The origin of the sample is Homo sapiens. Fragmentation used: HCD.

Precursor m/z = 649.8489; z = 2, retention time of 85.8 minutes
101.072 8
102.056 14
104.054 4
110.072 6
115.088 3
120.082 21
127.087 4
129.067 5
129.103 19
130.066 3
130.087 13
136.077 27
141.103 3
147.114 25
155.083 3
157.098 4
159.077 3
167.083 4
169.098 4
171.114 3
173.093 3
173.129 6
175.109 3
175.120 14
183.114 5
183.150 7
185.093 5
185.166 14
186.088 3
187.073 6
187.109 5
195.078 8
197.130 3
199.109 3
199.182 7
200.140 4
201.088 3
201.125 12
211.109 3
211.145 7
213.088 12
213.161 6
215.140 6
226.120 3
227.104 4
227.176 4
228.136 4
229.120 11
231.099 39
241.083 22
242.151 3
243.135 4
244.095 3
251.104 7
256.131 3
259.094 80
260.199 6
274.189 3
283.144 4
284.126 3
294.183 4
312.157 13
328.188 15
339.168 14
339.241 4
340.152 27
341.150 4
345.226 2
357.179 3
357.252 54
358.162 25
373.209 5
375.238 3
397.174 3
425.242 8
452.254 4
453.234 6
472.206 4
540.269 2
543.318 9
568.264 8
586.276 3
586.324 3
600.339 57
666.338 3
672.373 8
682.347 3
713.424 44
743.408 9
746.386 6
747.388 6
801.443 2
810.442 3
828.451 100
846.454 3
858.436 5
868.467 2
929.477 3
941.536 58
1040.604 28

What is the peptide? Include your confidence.
  Q(deam)EVIDLGGEPIK: 99%

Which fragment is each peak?
- 102.06: a1
- 129.10: y1-H2O
- 130.09: y1-NH3
- 147.11: y1
- 159.08: GE-CO internal
- 171.11: LG internal
- 183.15: PI-CO internal
- 185.17: VI-CO internal
- 187.07: GE internal
- 199.11: EP-CO internal
- 201.13: EV-CO internal
- 211.11: EV-H2O internal
- 211.15: PI internal
- 213.16: VI internal
- 227.10: EP internal
- 228.14: LGG internal
- 229.12: EV internal
- 231.10: a2
- 241.08: b2-H2O
- 244.10: GGE internal
- 259.09: b2
- 260.20: y2
- 284.13: GEP internal
- 328.19: VID internal
- 339.24: y3-H2O
- 340.15: b3-H2O
- 341.15: GGEP internal
- 357.18: LGGE internal
- 357.25: y3
- 358.16: b3
- 453.23: b4-H2O
- 543.32: y5
- 568.26: b5-H2O
- 586.28: b5
- 600.34: y6
- 713.42: y7
- 810.44: y8-H2O
- 828.45: y8
- 941.54: y9
- 1040.60: y10